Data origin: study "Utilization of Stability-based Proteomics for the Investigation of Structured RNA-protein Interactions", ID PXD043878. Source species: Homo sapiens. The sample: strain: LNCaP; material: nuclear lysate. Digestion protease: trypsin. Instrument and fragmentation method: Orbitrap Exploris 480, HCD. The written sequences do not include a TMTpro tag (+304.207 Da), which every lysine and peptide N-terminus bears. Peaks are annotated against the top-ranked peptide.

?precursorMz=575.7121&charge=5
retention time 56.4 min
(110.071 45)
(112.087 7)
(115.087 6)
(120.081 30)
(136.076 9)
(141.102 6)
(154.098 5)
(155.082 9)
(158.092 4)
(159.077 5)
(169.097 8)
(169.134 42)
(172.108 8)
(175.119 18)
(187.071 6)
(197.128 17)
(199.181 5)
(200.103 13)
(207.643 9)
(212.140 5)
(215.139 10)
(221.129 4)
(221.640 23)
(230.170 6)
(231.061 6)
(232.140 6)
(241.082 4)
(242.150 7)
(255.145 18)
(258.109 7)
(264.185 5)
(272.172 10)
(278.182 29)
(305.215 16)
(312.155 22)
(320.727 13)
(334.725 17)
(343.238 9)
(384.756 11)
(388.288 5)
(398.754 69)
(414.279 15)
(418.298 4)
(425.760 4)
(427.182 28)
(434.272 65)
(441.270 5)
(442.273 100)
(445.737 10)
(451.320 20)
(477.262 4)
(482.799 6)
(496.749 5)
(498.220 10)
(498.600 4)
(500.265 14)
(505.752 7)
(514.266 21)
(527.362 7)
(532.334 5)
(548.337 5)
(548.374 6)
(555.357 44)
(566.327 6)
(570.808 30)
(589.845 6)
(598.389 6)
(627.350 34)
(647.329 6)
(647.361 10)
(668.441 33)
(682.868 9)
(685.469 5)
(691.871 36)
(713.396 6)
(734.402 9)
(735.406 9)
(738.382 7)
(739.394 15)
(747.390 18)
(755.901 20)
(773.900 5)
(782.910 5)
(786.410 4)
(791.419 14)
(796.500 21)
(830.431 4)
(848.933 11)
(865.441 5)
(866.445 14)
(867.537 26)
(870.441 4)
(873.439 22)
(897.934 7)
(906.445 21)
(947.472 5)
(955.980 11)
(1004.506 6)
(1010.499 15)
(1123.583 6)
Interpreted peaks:
- y(1)+ +R, 175.119
- y(2)+ +P, 272.172
- y(4)+ +PM, 500.265
- y(5)+ +F, 647.329
- y(7)++ +SR, 445.737
- y(8)++ +H, 514.266
- y(9)++ +L, 570.808
- y(10)++ +I, 627.350
- y(11)++ +E, 691.871
- y(12)++ +Q, 755.901
- y(13)++ +A, 791.419
- y(14)++ +D, 848.933
- y(15)++ +D, 906.445
- y(16)++ +V, 955.980
- y(17)++ +P, 1004.506
- b(1)+ +H, 442.273
- b(1)++, 221.640
- b(2)+ +L, 555.357
- b(2)++, 278.182
- b(3)+ +L, 668.441
- b(3)++, 334.725
- b(4)+ +Q, 796.500
- b(4)++, 398.754
- b(5)+ +A, 867.537
- b(5)++, 434.272
- b(6)++ +P, 482.799
- b(7)++ +V, 532.334
- b(8)++ +D, 589.845
- b(9)++ +D, 647.361
- y(1)-NH3+, 158.092
- y(2)-NH3+, 255.145
- y(6)-NH3+, 786.410
- y(7)-NH3+, 873.439
- y(8)-NH3+, 1010.499
- y(8)-NH3++, 505.752
- y(9)-NH3+, 1123.583
- y(12)-NH3++, 747.390
- y(13)-NH3++, 782.910
- y(15)-NH3++, 897.934
- y(16)-NH3++, 947.472
- b(5)-NH3++, 425.760
- a(1)+, 414.279
- a(2)+, 527.362
- int(AP-CO), 141.102
- int(DA-CO), 159.077
- int(AP), 169.097
- int(PV-CO), 169.134
- int(QA-CO), 172.108
- int(DA), 187.071
- int(PV), 197.128
- int(QA), 200.103
- int(DD), 231.061
- int(LQ), 242.150
- int(QE), 258.109
- int(PVD), 312.155
- int(PVDD), 427.182
- int(PVDDA), 498.220
- H immonium, 110.071
- R-NH3 immonium, 112.087
- F immonium, 120.081
- intact tag, 305.215
Match: HLLQAPVDDAQEILHSRFPMPR, secure
Modifications: only the fixed ones | Share of listed intensity explained: 80% | Cleavages seen: 19 of 21 | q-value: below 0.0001 | Organism: Homo sapiens | Precursor neutral mass: 2873.524 Da | Order not shown by the fragments: S16-R17, P19-M20